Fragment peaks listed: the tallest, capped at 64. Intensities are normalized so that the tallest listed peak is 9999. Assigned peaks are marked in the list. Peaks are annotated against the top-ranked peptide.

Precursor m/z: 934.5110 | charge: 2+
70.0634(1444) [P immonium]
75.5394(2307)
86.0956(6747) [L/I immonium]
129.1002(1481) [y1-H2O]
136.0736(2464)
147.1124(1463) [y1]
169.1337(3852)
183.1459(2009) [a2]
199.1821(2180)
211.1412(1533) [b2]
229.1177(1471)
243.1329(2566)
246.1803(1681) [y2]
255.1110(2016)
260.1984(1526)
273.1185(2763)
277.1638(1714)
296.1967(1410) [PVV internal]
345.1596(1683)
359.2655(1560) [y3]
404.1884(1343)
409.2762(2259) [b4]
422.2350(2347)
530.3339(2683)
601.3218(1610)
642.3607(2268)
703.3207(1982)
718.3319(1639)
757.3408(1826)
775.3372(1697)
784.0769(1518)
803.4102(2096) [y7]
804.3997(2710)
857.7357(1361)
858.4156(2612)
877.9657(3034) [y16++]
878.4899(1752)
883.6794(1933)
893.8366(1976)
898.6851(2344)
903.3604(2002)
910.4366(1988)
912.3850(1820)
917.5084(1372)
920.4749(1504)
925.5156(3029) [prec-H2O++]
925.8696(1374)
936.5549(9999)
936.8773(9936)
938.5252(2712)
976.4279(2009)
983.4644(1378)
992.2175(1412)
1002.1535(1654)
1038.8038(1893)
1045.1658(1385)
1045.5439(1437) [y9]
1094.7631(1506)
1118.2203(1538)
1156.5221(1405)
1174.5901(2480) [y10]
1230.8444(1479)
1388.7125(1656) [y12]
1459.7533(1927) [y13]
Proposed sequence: LPVVATLEELDEEALVK, 0.99
Modified residues: none
Monoisotopic mass: 1867.0190 Da
Precursor mass error: -6.2 ppm
Cleavages seen: 10 of 16
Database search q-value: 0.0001
From protein: ATP-dependent Clp protease ATP-binding subunit ClpX (clpX, G4T2I5)
Residues: 307-323
Neutral mass: 1867.007 Da

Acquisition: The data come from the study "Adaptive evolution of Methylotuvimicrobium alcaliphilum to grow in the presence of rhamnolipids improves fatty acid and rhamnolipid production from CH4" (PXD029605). Sample species: Methylotuvimicrobium alcaliphilum 20Z. Enzyme: trypsin. Which instrument? 6550 iFunnel Q-TOF LC/MS.